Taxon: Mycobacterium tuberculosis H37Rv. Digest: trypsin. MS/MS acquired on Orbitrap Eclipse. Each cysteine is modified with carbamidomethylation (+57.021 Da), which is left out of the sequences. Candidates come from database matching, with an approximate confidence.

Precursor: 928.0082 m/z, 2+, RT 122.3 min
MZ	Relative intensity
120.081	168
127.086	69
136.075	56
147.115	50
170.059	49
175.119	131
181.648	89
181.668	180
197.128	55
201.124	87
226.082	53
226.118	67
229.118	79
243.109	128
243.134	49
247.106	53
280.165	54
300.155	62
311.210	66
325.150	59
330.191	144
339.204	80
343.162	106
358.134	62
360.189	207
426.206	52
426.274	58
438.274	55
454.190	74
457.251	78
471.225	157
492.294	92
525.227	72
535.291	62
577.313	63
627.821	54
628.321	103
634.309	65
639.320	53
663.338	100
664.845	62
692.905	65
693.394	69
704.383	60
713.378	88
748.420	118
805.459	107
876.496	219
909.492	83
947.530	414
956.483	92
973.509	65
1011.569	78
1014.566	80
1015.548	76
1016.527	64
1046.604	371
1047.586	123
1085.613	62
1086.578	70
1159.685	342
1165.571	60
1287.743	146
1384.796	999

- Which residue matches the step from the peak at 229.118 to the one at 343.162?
  A gap of 114.044 fits asparagine (N), residue mass 114.043.

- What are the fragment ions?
  - 120.081: immonium F
- 175.119: y1
- 201.124: a2
- 226.118: internal-QP
- 229.118: b2
- 243.109: internal-NQ
- 325.150: b3-H2O
- 339.204: internal-PGAL
- 343.162: b3
- 358.134: internal-DNQ
- 438.274: internal-PGALV
- 454.190: b4-NH3
- 471.225: b4
- 492.294: y4
- 692.905: y14(2+)
- 748.420: y15-NH3(2+)
- 805.459: y7
- 876.496: y8
- 947.530: y9
- 1046.604: y10
- 1159.685: y11
- 1287.743: y13
- 1384.796: y14

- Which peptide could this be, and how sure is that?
  IDNQPGALVAALAEFGIR, 0.99

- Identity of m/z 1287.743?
  The peak at m/z 1287.743 belongs to y13, i.e. the last 13 residues (GALVAALAEFGIR), charge 1+.

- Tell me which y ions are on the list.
  y1, y4, y7, y8, y9, y10, y11, y13 and y14.

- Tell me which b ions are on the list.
  b2, b3 and b4.